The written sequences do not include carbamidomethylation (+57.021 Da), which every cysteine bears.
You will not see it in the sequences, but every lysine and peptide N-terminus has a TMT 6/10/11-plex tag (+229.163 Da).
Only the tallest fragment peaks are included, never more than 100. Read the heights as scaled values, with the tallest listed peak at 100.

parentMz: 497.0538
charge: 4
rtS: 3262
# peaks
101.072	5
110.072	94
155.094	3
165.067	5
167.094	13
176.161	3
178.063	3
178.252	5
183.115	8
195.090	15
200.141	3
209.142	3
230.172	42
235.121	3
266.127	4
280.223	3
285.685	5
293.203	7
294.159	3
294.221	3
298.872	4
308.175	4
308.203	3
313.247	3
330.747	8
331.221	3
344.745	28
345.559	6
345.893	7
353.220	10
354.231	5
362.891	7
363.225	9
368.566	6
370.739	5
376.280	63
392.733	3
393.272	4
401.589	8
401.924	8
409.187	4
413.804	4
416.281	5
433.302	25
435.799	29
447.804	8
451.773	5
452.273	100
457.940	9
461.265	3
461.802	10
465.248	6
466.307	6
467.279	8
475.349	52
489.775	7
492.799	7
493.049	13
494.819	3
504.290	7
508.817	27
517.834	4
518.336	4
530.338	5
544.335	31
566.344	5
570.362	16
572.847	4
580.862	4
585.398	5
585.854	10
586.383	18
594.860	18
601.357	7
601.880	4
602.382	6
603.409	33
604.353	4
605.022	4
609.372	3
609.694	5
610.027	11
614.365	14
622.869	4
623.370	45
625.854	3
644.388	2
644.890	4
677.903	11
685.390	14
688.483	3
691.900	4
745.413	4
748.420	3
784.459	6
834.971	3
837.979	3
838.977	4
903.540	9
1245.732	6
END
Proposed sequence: KNSDIATGHQVK
Match confidence: high
Theoretical neutral mass: 1984.1674 Da
Cleavages seen: 9 of 11
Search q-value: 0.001
Protein match: Prepilin-type N-terminal cleavage/methylation domain-containing protein (Dhaf_3525, B8FQ82)
Residues: 47-58
Residues whose order the peaks leave open: N2-D4
Peak identities: {"b4++": 452.273, "imm H": 110.072, "y1": 376.280, "y2": 475.349, "b8++": 623.370, "cleaved tag": 230.172, "y3": 603.409, "b6++": 544.335, "b5++": 508.817, "b7++": 594.860, "y3-NH3": 586.383, "GH internal": 195.090, "b8-H2O++": 614.365, "precursor-NH3++++ isotope": 493.049, "GH-CO internal": 167.094, "b7-H2O++": 585.854, "b4": 903.540, "precursor-NH3++++": 492.799, "b10+++": 504.290, "b8": 1245.732, "y4++": 370.739, "imm Q": 101.072, "y3-H2O": 585.398, "HQ internal": 266.127, "b9++": 691.900, "b1++": 294.221}

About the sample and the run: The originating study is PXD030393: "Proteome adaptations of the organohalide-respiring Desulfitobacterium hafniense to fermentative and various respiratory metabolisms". Organism of origin: Desulfitobacterium hafniense DCB-2. The sample: strain: DCB-2; material: cells; extract: OFF-Gel peptide fraction; fraction: 11. Peptides were produced with trypsin as the protease. The instrument in this experiment was Orbitrap Fusion Lumos; ions were fragmented by HCD.